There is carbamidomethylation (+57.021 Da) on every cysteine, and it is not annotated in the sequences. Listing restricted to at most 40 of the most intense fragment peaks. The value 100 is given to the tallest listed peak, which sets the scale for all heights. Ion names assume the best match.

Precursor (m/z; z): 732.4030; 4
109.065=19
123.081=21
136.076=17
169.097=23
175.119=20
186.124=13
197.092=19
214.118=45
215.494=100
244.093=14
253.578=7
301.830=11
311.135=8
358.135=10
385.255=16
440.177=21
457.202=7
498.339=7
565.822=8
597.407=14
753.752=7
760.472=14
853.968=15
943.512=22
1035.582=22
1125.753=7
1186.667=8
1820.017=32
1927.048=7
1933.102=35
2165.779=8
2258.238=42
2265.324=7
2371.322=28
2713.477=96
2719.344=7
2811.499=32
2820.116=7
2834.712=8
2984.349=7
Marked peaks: {"Y immonium": 136.08, "y1+": 175.12, "a2+": 186.12, "b2-NH3+": 197.09, "b2+": 214.12, "internal EN": 244.09, "b4-NH3+": 311.14, "internal NGGE": 358.14, "y3+": 385.26, "b5-NH3+": 440.18, "b5+": 457.20, "y4+": 498.34, "y5+": 597.41, "y6+": 760.47, "y14++": 853.97, "y17++": 1035.58, "y15+": 1820.02, "y16+": 1933.10, "y19+": 2258.24, "y20+": 2371.32, "y24+": 2713.48}
First choice: VNGGEVLSTHIIARPHENLEYVLPIR [99%]
Chemical formula: C131H212N38O38
Calculated monoisotopic mass: 2925.5825 Da
Precursor mass error: +0.1 ppm
Observed mass: 2925.583 Da

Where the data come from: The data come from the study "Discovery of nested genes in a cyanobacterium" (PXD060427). Source species: Synechocystis sp. PCC 6803. Sample details: strain: PCC 6803; material: cells; genotype: wild type with plasmid pVZ322S expressing Slr1079-3xFLAG; treatment: bait: Slr1079-3xFLAG; time: 24 h after rhamnose induction; medium: CD medium (high-density cultivation); extract: anti-FLAG co-immunoprecipitation eluate. The sample was digested using trypsin. Spectra from Q Exactive HF. These are deconvoluted peaks, so an ion of higher charge, the precursor included, can appear at its 1+ m/z.